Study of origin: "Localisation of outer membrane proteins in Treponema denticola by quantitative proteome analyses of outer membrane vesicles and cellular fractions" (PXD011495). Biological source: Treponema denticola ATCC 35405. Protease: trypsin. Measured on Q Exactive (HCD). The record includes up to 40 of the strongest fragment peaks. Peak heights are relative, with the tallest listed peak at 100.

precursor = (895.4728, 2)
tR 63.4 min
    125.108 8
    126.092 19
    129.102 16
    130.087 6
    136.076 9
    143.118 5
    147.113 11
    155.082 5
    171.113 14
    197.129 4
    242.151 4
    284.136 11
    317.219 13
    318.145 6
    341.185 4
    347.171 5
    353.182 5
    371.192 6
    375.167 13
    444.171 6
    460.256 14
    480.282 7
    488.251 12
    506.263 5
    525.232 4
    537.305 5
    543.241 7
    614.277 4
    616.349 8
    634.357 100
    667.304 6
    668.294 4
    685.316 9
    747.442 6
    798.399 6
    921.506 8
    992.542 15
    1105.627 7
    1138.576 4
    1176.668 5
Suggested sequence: [Acetyl]-KAEGDAAIASSIPGYGLK
P(correct): 90%
Alternatives: none in contention
Modifications: acetylation on the N-terminus | Elemental formula: C79H128N20O27 | Calculated monoisotopic mass: 1788.9258 Da | Bonds covered: 14 of 17 | Protein: Antigen, putative (TDE_2699, Q73J77)
Fragment annotation: 634.357 [y6], 129.102 [y1-H2O], 992.542 [y10], 171.113 [b1], 375.167 [internal-PGYG], 317.219 [y3], 488.251 [internal-PGYGL], 147.113 [y1], 136.076 [imm(Y)], 685.316 [b7], 921.506 [y9], 543.241 [b5], 480.282 [y4], 1105.627 [y11], 130.087 [y1-NH3], 371.192 [b3], 667.304 [b7-H2O], 798.399 [b8], 318.145 [internal-PGY], 747.442 [y7], 537.305 [y5], 353.182 [b3-H2O], 143.118 [a1], 155.082 [internal-PG], 1176.668 [y12], 242.151 [b2], 1138.576 [b12-H2O], 614.277 [b6], 668.294 [b7-NH3], 525.232 [b5-H2O]